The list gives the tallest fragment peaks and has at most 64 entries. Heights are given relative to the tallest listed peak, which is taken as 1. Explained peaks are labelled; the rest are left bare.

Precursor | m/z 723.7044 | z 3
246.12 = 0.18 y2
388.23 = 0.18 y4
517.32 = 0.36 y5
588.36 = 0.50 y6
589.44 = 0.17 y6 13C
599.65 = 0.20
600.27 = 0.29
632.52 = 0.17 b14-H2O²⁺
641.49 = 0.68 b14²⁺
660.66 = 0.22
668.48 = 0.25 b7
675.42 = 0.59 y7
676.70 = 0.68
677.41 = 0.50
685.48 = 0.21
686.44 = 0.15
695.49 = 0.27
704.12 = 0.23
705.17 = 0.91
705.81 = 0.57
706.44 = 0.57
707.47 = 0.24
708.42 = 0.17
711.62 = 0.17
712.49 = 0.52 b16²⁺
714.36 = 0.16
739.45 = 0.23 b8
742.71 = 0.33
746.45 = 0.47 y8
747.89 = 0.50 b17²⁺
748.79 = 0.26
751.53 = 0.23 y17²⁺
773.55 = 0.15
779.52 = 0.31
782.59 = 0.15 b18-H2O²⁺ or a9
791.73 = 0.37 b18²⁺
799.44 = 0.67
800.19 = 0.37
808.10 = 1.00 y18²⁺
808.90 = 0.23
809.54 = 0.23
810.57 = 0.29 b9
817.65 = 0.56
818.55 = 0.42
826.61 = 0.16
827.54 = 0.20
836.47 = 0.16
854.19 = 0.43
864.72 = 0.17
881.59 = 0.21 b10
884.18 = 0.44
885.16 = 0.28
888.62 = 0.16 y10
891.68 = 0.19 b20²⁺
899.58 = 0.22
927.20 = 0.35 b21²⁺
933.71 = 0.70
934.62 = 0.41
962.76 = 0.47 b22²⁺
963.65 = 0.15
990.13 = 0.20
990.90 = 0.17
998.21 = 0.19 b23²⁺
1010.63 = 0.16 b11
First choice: VLAAAELAAAEAEAAAASAEAAAR
Estimated probability: 0.99
Close rivals: n/a
Elemental formula: C91H153N27O34
Calculated mass: 2168.1073 Da
Precursor mass error: -7.3 ppm
Share of listed intensity explained: 40%
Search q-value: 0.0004
Species: Chlamydomonas reinhardtii

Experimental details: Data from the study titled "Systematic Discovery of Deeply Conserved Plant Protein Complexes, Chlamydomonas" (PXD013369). Sampled organism(s): Chlamydomonas reinhardtii. The enzyme used for digestion was trypsin. MS2 resolution: low (0.5 m/z tolerance).